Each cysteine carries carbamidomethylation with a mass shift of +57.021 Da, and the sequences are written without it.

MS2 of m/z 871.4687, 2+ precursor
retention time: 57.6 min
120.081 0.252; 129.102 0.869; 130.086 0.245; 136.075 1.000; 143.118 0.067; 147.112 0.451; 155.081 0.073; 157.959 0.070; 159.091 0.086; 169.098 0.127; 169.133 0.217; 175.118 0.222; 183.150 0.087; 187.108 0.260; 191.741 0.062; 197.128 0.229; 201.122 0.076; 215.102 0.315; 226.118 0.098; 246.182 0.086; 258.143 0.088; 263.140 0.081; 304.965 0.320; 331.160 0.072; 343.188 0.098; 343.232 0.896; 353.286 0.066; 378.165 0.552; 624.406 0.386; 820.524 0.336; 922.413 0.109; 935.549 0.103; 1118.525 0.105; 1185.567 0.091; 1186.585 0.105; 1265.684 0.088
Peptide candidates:
  DVYVDSKDPVPALPVK	99%
Modified residues: none; Mass error: -4.0 ppm; Explained intensity: 77%; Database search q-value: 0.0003; Protein's organism: Mus musculus; Neutral mass: 1740.923 Da
Peak labels: 147.112 y1, 246.182 y2, 343.232 y3, 624.406 y6, 820.524 y8, 935.549 y9, 215.102 b2, 378.165 b3, 922.413 b8, 1118.525 b10, 129.102 y1-H2O, 130.086 y1-NH3, 187.108 a2, 169.098 internal PA, 169.133 internal PV-CO, 197.128 internal PV, 263.140 internal VY, 331.160 internal DSK, 136.075 Imm-Y

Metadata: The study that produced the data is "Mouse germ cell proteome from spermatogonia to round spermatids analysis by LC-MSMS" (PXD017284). Biological source: Mus musculus. Conditions of this sample: material: male germ cells; fraction: fraction 2. Digestion enzyme: trypsin. Acquisition details: instrument Q Exactive HF, fragmentation HCD.